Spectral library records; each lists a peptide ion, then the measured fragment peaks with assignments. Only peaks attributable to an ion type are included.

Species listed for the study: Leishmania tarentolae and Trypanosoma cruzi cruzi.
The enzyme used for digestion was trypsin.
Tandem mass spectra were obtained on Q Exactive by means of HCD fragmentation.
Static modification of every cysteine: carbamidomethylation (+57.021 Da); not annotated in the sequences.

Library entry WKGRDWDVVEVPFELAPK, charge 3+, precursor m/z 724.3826
mz: 159.092, h: 0.47, assignment: imm(W); mz: 169.097, h: 0.05, assignment: int AP; mz: 201.123, h: 0.12, assignment: int VE-28; mz: 217.133, h: 0.14, assignment: int PF-28
mz: 226.155, h: 0.07, assignment: y2-18; mz: 229.118, h: 0.17, assignment: int VE; mz: 244.165, h: 0.42, assignment: y2; mz: 245.128, h: 0.15, assignment: int PF
mz: 270.161, h: 0.04, assignment: y5-18^2+; mz: 298.155, h: 0.11, assignment: b2-17; mz: 315.205, h: 0.14, assignment: y3; mz: 326.172, h: 0.06, assignment: int EVP
mz: 328.186, h: 0.06, assignment: int VVE; mz: 374.171, h: 0.30, assignment: int PFE; mz: 401.229, h: 0.12, assignment: y7^2+; mz: 428.287, h: 0.10, assignment: y4
mz: 487.256, h: 0.15, assignment: int PFEL; mz: 522.253, h: 0.15, assignment: b8^2+; mz: 557.333, h: 0.06, assignment: y5; mz: 558.290, h: 0.33, assignment: int PFELA
mz: 571.790, h: 0.05, assignment: b9^2+; mz: 636.310, h: 0.09, assignment: b10^2+; mz: 704.398, h: 0.11, assignment: y6; mz: 801.451, h: 1.00, assignment: y7
mz: 900.518, h: 0.16, assignment: y8; mz: 927.422, h: 0.04, assignment: b7-17; mz: 944.437, h: 0.21, assignment: b7; mz: 1011.547, h: 0.05, assignment: y9-18
mz: 1026.484, h: 0.04, assignment: b8-17; mz: 1029.556, h: 0.22, assignment: y9; mz: 1043.509, h: 0.20, assignment: b8; mz: 1128.626, h: 0.07, assignment: y10
mz: 1142.584, h: 0.07, assignment: b9; mz: 1271.615, h: 0.24, assignment: b10; mz: 1342.698, h: 0.04, assignment: a11; mz: 1370.676, h: 0.13, assignment: b11
Match probability: 99%

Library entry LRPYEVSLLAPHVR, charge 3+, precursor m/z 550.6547
mz: 141.102, h: 0.01, assignment: int AP-28; mz: 157.133, h: 0.03, assignment: int LA-28; mz: 169.097, h: 0.03, assignment: int AP; mz: 173.128, h: 0.08, assignment: int SL-28
mz: 175.119, h: 0.14, assignment: y1; mz: 185.128, h: 0.03, assignment: int LA; mz: 199.180, h: 0.04, assignment: int LL-28; mz: 201.123, h: 0.06, assignment: int SL
mz: 206.127, h: 0.03, assignment: y3^2+; mz: 207.124, h: 0.02, assignment: int PH-28; mz: 227.175, h: 0.02, assignment: int LL; mz: 233.128, h: 0.04, assignment: int PY-28
mz: 235.119, h: 0.10, assignment: int PH; mz: 237.134, h: 0.02, assignment: int HV; mz: 253.166, h: 0.08, assignment: b2-17; mz: 254.653, h: 0.10, assignment: y4^2+
mz: 261.123, h: 0.03, assignment: int PY; mz: 270.192, h: 0.08, assignment: b2; mz: 274.187, h: 0.08, assignment: y2; mz: 290.171, h: 0.03, assignment: y5^2+
mz: 314.207, h: 0.02, assignment: int SLL; mz: 330.177, h: 0.02, assignment: b5^2+; mz: 334.186, h: 0.02, assignment: int PHV; mz: 390.164, h: 0.04, assignment: int PYE
mz: 394.218, h: 0.03, assignment: y3-17; mz: 411.246, h: 0.11, assignment: y3; mz: 414.224, h: 0.04, assignment: b7-18^2+; mz: 423.231, h: 0.03, assignment: b7^2+
mz: 470.766, h: 0.02, assignment: b8-18^2+; mz: 489.233, h: 0.01, assignment: int PYEV; mz: 491.271, h: 0.07, assignment: y4-17; mz: 508.299, h: 1.00, assignment: y4
mz: 530.309, h: 0.04, assignment: b4; mz: 562.312, h: 0.03, assignment: y5-17; mz: 579.336, h: 0.64, assignment: y5; mz: 631.356, h: 0.04, assignment: a5
mz: 659.351, h: 0.34, assignment: b5; mz: 675.392, h: 0.02, assignment: y6-17; mz: 692.420, h: 0.50, assignment: y6; mz: 730.420, h: 0.04, assignment: a6
mz: 758.421, h: 0.15, assignment: b6; mz: 805.503, h: 0.10, assignment: y7; mz: 817.455, h: 0.04, assignment: a7; mz: 827.441, h: 0.27, assignment: b7-18
mz: 845.451, h: 0.36, assignment: b7; mz: 892.538, h: 0.13, assignment: y8; mz: 930.540, h: 0.12, assignment: a8; mz: 940.521, h: 0.01, assignment: b8-18
mz: 958.535, h: 0.39, assignment: b8; mz: 1043.624, h: 0.03, assignment: a9; mz: 1071.616, h: 0.07, assignment: b9; mz: 1114.668, h: 0.03, assignment: a10
mz: 1142.655, h: 0.05, assignment: b10
Match probability: 99%

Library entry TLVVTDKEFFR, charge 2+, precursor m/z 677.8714
mz: 102.055, h: 0.05, assignment: imm(E); mz: 112.087, h: 0.04, assignment: imm(R-17); mz: 120.081, h: 0.09, assignment: imm(F); mz: 171.149, h: 0.16, assignment: int VV-28
mz: 173.128, h: 0.05, assignment: int VT-28; mz: 175.119, h: 0.25, assignment: y1; mz: 187.144, h: 0.85, assignment: a2; mz: 199.144, h: 0.11, assignment: int VV
mz: 201.124, h: 0.08, assignment: int VT; mz: 215.139, h: 1.00, assignment: b2; mz: 314.207, h: 0.37, assignment: b3; mz: 413.277, h: 0.03, assignment: b4
mz: 469.254, h: 0.05, assignment: y3; mz: 471.739, h: 0.08, assignment: y7^2+; mz: 521.274, h: 0.11, assignment: y8^2+; mz: 570.806, h: 0.14, assignment: y9^2+
mz: 598.297, h: 0.08, assignment: y4; mz: 726.394, h: 0.23, assignment: y5; mz: 841.423, h: 0.12, assignment: y6; mz: 942.470, h: 0.49, assignment: y7
mz: 1041.537, h: 0.45, assignment: y8; mz: 1140.607, h: 0.28, assignment: y9
Match probability: 99%

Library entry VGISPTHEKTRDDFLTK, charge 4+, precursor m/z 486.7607
mz: 147.113, h: 0.91, assignment: y1; mz: 157.097, h: 1.00, assignment: b2; mz: 230.148, h: 0.27, assignment: y2-18; mz: 240.134, h: 0.20, assignment: int GIS-18
mz: 248.161, h: 0.91, assignment: y2; mz: 258.144, h: 0.48, assignment: int GIS; mz: 508.312, h: 0.28, assignment: y4; mz: 529.942, h: 0.33, assignment: y13^3+
mz: 558.953, h: 0.36, assignment: y14^3+; mz: 794.411, h: 0.41, assignment: y13^2+; mz: 837.930, h: 0.44, assignment: y14^2+
Match probability: 99%

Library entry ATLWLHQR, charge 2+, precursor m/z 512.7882
mz: 74.061, h: 0.04, assignment: imm(T); mz: 86.097, h: 1.00, assignment: imm(L/I); mz: 101.072, h: 0.01, assignment: imm(Q); mz: 110.071, h: 0.05, assignment: imm(H)
mz: 112.087, h: 0.03, assignment: imm(R-17); mz: 145.097, h: 0.21, assignment: a2; mz: 155.081, h: 0.08, assignment: b2-18; mz: 159.092, h: 0.39, assignment: imm(W)
mz: 173.092, h: 0.21, assignment: b2; mz: 175.119, h: 0.19, assignment: y1; mz: 187.144, h: 0.11, assignment: int TL-28; mz: 197.129, h: 0.02, assignment: int TL-18
mz: 215.139, h: 0.03, assignment: int TL; mz: 251.151, h: 0.01, assignment: int LH; mz: 266.124, h: 0.02, assignment: int HQ; mz: 268.166, h: 0.27, assignment: b3-18
mz: 272.176, h: 0.10, assignment: int LW-28; mz: 286.150, h: 0.03, assignment: y2-17; mz: 286.176, h: 0.03, assignment: b3; mz: 300.171, h: 0.08, assignment: int LW
mz: 303.177, h: 0.16, assignment: y2; mz: 401.219, h: 0.02, assignment: int TLW; mz: 423.208, h: 0.04, assignment: y3-17; mz: 426.743, h: 0.02, assignment: y6^2+
mz: 440.236, h: 0.39, assignment: y3; mz: 444.259, h: 0.02, assignment: a4; mz: 472.255, h: 0.05, assignment: b4; mz: 536.290, h: 0.02, assignment: y4-17
mz: 553.321, h: 0.44, assignment: y4; mz: 567.328, h: 0.02, assignment: b5-18; mz: 722.371, h: 0.03, assignment: y5-17; mz: 739.401, h: 0.46, assignment: y5
mz: 852.488, h: 0.16, assignment: y6
Match probability: 99%